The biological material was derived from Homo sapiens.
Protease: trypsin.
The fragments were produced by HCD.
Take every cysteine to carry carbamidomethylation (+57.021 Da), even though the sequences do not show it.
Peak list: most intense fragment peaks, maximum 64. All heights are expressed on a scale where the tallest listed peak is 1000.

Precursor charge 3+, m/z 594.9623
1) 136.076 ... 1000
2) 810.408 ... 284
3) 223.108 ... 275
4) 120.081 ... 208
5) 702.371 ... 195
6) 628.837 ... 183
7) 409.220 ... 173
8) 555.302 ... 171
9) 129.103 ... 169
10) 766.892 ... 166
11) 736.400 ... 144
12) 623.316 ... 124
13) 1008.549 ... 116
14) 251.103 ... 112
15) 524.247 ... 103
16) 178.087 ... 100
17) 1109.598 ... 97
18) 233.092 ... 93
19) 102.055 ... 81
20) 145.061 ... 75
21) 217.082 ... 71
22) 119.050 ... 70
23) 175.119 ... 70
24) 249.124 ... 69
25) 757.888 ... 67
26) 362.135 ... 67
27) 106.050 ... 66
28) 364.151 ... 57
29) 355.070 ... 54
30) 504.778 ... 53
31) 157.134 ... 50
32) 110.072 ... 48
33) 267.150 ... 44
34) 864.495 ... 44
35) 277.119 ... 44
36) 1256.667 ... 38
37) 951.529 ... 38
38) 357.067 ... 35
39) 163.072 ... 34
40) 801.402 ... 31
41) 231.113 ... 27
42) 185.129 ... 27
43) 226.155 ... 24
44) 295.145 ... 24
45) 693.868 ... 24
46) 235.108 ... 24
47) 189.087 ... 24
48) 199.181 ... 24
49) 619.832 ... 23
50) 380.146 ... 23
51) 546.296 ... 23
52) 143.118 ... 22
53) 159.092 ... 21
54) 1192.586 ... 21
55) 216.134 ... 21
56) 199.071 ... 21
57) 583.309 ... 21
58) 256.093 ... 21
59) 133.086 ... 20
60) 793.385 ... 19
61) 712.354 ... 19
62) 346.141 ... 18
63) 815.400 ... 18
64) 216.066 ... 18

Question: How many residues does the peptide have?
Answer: Number of residues: 15.

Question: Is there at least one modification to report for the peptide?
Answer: No modification to report.

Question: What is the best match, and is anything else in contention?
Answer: YSEFFTGSKLVDYAR [0.99]

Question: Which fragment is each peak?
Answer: 102.055 (imm(E)), 120.081 (imm(F)), 136.076 (imm(Y)), 145.061 (internal-GS), 175.119 (y1), 189.087 (internal-SE-CO), 199.071 (internal-SE-H2O), 216.134 (internal-SK), 217.082 (internal-SE), 223.108 (a2), 231.113 (internal-FT-H2O), 233.092 (b2-H2O), 235.108 (internal-YA), 249.124 (internal-FT), 251.103 (b2), 267.150 (internal-FF-CO), 277.119 (internal-EF), 295.145 (internal-FF), 346.141 (internal-SEF-H2O), 362.135 (b3-H2O), 364.151 (internal-SEF), 380.146 (b3), 409.220 (y3), 504.778 (y9(2+)), 524.247 (y4), 546.296 (y10-H2O(2+)), 555.302 (y10(2+)), 619.832 (y11-H2O(2+)), 623.316 (y5), 628.837 (y11(2+)), 702.371 (y12(2+)), 736.400 (y6), 757.888 (y13-H2O(2+)), 766.892 (y13(2+)), 801.402 (y14-H2O(2+)), 810.408 (y14(2+)), 864.495 (y7), 951.529 (y8), 1008.549 (y9), 1109.598 (y10), 1256.667 (y11)

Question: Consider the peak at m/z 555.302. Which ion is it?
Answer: The peak at m/z 555.302 is assigned to y10(2+), which represents the last 10 residues (TGSKLVDYAR), charge 2+.

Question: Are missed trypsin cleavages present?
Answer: Total missed: 1 (after K9).

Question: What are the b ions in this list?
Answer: b2 and b3.

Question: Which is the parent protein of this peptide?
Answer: 45 kDa calcium-binding protein (SDF4, Q9BRK5), residues 342 to 356.